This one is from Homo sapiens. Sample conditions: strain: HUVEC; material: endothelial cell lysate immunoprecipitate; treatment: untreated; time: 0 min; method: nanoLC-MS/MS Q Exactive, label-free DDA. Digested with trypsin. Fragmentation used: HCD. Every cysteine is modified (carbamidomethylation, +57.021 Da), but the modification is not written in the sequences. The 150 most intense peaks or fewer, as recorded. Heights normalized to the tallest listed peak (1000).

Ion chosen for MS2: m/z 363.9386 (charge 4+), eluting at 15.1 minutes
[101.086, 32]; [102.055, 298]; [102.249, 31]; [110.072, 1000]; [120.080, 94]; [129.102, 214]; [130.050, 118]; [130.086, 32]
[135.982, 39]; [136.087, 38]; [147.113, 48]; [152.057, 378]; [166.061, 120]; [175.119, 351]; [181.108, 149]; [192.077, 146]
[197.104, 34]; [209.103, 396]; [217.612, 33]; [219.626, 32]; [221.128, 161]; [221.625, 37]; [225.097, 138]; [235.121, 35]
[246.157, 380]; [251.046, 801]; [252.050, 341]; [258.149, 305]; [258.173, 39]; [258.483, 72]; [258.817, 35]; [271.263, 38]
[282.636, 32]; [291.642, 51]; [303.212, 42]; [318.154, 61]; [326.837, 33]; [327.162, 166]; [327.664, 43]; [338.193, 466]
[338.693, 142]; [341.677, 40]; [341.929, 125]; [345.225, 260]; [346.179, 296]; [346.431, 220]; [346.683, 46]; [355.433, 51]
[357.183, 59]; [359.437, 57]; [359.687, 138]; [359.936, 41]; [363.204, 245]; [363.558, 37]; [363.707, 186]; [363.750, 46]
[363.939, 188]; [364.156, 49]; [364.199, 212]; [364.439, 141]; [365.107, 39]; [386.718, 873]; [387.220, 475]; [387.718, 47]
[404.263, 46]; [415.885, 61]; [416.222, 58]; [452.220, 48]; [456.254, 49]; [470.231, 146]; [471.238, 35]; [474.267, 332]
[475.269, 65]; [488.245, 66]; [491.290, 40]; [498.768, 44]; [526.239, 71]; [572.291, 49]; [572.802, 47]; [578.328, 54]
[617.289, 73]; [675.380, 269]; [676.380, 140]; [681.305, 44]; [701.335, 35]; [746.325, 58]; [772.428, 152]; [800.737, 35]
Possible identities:
1. AHTFSHPPSSTKR (99%)
Calculated mass: 1451.7270 Da
From protein: TBC1 domain family member 4 (TBC1D4, O60343)
Position in protein: 640-652
Observed mass: 1451.725 Da
Peak assignments: imm H 110.072, y7²⁺ 386.718, y7²⁺+i 387.220, y6²⁺ 338.193, b2 209.103, y1 175.119, y4-NH3 474.267, y7³⁺ 258.149, y12⁴⁺ 346.179, y6 675.380, y12⁴⁺+i 346.431, parent⁴⁺ 363.939, y7 772.428, a2 181.108, y6²⁺+i 338.693, y6+i 676.380, parent-NH3⁴⁺ 359.687, int SH 225.097, imm F 120.080, y7³⁺+i 258.483, b5-H2O 526.239, y4-NH3+i 475.269, parent-H2O⁴⁺ 359.437, y5 578.328, y10²⁺ 572.291, y7²⁺+2i 387.718, y12⁴⁺+2i 346.683, y3 404.263, b6 681.305, y9²⁺ 498.768, y2 303.212, parent-NH3⁴⁺+i 359.936, y4 491.290, int HP 235.121, y7³⁺+2i 258.817, int SH-CO 197.104